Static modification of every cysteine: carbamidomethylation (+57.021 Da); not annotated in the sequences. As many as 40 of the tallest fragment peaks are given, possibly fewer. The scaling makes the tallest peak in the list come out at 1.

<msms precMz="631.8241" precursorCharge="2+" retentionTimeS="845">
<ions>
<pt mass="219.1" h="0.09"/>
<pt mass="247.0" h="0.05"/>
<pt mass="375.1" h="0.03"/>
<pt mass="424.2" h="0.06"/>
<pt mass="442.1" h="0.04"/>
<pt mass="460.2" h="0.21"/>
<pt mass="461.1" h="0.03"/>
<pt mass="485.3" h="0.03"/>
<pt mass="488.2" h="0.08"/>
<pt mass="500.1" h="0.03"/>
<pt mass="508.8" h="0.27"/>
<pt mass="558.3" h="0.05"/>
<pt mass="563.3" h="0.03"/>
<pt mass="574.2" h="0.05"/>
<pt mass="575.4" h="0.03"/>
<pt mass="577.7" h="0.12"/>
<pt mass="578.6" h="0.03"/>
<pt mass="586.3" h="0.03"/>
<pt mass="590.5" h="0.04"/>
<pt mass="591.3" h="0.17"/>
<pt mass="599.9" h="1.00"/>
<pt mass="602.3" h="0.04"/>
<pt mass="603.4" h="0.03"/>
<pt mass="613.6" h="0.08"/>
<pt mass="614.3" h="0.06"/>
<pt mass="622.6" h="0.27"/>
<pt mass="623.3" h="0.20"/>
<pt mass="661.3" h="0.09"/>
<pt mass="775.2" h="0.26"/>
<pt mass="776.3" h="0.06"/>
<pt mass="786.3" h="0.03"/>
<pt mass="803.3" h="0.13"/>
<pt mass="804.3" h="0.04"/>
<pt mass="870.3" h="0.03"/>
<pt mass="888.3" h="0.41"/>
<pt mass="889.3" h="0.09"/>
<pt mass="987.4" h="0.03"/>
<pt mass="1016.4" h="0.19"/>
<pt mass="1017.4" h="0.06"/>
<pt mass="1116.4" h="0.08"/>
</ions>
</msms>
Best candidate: M(ox)VKLNSNPSEK [0.99]
PTMs: oxidation on M1; Elemental formula: C52H91N15O19S; Monoisotopic mass: 1261.6336 Da; Precursor mass error: +0.0 ppm; Matched intensity: 57%; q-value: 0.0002
Assignments: {"219.1": "a2", "247.0": "b2", "375.1": "b3", "442.1": "y4-H2O", "460.2": "y4", "461.1": "y4 isotope", "488.2": "b4", "508.8": "y9++", "558.3": "y10++", "602.3": "b5", "622.6": "parent-H2O++", "661.3": "y6", "775.2": "y7", "776.3": "y7 isotope", "786.3": "b7-NH3", "803.3": "b7", "804.3": "b7 isotope", "870.3": "y8-H2O", "888.3": "y8", "889.3": "y8 isotope", "987.4": "b9", "1016.4": "y9", "1017.4": "y9 isotope", "1116.4": "b10"}

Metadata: Experimental condition: run type: standard; material: synthetic tryptic peptide pool. Measured on Orbitrap Fusion ETD (CID). Low-resolution MS/MS; allow 0.5 m/z on fragment masses. Origin: chemical peptide synthesis.